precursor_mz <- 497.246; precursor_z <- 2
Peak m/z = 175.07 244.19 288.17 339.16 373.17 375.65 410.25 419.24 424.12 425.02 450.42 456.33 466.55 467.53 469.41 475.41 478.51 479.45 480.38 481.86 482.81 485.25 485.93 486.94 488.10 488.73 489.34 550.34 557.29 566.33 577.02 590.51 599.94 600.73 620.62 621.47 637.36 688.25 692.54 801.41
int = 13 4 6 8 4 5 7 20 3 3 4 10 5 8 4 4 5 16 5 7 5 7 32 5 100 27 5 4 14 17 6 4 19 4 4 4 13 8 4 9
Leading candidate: ENLAM(+15.99)MIR
Reliability: confident, 98%
Other possibilities: none
Mods: oxidation on M5
Intensity explained: 52%
Neutral mass: 992.477 Da
Order taken from the database: E1-N2
Labelled peaks: y1 (175.07), b2 (244.19), y2 (288.17), b3-18 (339.16), y6^2+ (375.65), b4-18 (410.25), y3 (419.24), p-18^2+ (488.10), b5-18 (557.29), y4 (566.33), y5 (637.36), b6-18 (688.25), b7-18 (801.41)

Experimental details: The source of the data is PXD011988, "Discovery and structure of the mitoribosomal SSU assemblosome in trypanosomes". The sample originates from Trypanosoma brucei brucei TREU927. The sample: strain: TREU927; material: affinity-purified mitoribosomal small subunit assembly intermediate. enzyme=trypsin. Spectra from LTQ Orbitrap Elite. Fragments were measured at unit resolution, so match them within 0.5 m/z.